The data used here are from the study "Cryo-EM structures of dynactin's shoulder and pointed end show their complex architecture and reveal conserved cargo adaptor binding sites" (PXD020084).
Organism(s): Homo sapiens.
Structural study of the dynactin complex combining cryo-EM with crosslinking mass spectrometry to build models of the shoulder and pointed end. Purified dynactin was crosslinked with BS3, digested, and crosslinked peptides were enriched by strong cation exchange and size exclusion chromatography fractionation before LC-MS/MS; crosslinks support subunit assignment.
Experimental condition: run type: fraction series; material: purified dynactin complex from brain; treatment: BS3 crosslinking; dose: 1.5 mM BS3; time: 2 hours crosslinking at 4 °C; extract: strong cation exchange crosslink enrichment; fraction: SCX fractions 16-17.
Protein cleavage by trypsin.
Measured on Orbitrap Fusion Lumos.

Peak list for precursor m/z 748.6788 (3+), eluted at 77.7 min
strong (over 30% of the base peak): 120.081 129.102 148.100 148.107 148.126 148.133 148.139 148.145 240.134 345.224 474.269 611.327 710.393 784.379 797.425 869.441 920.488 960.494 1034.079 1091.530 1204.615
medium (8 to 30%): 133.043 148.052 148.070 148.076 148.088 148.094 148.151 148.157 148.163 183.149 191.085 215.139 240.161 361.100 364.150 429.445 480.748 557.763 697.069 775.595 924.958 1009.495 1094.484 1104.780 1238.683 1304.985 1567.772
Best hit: MSC[Carbamidomethyl]QGIESFLMYSVHEGIR (prob. 99%)
PTMs: carbamidomethylation on C3 | Calculated mass: 2243.0173 Da | Bond coverage: 10 of 18 | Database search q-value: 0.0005 | Protein's organism: Homo sapiens | Order taken from the database: M1-Q4, G5-I6, E7-F9, G17-R19
Explained peaks:
imm(F)	120.081
imm(C(cam))	133.043
a2+	191.085
y3+	345.224
b3-H2O+	361.100
internal-ESF	364.150
y4+	474.269
y8++	480.748
y5+	611.327
y6+	710.393
y13++	784.379
y7+	797.425
y15++	869.441
y16-NH3++	924.958
y8+	960.494
y9+	1091.530
y10+	1204.615
y13+	1567.772